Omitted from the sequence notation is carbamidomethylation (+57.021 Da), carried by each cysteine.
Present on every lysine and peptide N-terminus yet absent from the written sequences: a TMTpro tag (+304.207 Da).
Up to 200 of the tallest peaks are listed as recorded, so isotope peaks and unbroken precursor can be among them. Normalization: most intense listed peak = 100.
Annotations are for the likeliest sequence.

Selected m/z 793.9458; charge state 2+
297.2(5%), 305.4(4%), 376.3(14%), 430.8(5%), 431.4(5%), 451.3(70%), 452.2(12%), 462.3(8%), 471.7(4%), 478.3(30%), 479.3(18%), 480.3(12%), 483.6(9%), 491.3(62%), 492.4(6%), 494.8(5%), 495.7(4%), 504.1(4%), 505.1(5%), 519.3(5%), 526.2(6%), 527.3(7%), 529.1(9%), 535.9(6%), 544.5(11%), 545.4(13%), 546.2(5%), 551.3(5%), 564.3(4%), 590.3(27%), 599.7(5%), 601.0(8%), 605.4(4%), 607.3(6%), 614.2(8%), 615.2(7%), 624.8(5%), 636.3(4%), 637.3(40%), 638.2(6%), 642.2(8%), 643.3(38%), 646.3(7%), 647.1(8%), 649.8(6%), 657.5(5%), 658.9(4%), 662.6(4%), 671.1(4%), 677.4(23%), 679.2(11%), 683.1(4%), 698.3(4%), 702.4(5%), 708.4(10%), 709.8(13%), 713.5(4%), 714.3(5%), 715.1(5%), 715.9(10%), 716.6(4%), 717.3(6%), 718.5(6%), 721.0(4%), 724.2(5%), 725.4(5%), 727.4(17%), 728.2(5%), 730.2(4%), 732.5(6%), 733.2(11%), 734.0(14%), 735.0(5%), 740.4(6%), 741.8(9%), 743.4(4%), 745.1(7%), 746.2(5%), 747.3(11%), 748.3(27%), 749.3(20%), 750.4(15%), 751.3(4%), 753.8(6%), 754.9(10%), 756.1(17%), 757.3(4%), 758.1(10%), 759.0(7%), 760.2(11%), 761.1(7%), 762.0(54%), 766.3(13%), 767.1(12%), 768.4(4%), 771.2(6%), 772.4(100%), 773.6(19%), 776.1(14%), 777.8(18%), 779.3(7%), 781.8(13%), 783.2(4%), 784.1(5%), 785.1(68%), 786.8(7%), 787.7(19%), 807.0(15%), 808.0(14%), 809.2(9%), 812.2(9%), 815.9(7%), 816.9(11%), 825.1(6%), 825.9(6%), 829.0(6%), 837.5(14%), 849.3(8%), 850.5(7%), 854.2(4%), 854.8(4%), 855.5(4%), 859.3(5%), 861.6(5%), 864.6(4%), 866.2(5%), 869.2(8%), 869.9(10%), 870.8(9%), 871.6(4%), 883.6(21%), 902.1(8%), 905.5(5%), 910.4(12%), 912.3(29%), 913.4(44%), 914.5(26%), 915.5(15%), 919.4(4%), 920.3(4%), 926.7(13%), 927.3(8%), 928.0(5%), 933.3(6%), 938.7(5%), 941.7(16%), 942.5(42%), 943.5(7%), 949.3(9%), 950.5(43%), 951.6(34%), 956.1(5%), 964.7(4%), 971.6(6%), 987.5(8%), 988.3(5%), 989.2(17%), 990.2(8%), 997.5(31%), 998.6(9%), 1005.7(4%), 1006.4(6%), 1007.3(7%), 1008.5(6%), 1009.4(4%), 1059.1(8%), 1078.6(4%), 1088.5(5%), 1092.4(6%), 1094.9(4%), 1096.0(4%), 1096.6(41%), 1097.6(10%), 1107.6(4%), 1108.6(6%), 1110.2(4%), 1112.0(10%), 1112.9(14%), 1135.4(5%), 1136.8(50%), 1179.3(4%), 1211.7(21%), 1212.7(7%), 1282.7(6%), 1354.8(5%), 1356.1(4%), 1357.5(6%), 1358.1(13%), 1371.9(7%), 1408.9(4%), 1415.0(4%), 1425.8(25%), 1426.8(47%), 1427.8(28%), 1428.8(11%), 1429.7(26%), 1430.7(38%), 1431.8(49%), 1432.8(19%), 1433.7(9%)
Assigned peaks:
m/z 451.3: y1
m/z 637.3: y2
m/z 997.5: y5
m/z 1096.6: y6
m/z 1211.7: y7
m/z 376.3: b1
m/z 491.3: b2
m/z 590.3: b3
m/z 677.4: b4
m/z 837.5: b5
m/z 950.5: b6
m/z 732.5: y3-H2O
m/z 785.1: parent-H2O^2
m/z 452.2: y1 isotope
m/z 492.4: b2 isotope
m/z 638.2: y2 isotope
m/z 951.6: b6 isotope
m/z 998.6: y5 isotope
m/z 1097.6: y6 isotope
m/z 1212.7: y7 isotope
Sequences that fit:
  ADVSCLWK - 0.99
PTMs: only the fixed ones
Matched intensity: 22%
Bond coverage: 7 of 7
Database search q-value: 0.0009
Protein's organism: Homo sapiens
Neutral mass: 1585.877 Da
Order not shown by the fragments: none

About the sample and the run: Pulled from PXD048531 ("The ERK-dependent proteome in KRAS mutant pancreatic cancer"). The material is from Homo sapiens. The peptides result from digestion with trypsin. Instrument: Orbitrap Fusion Lumos (fragmentation by CID). Fragments were measured at unit resolution, so match them within 0.5 m/z.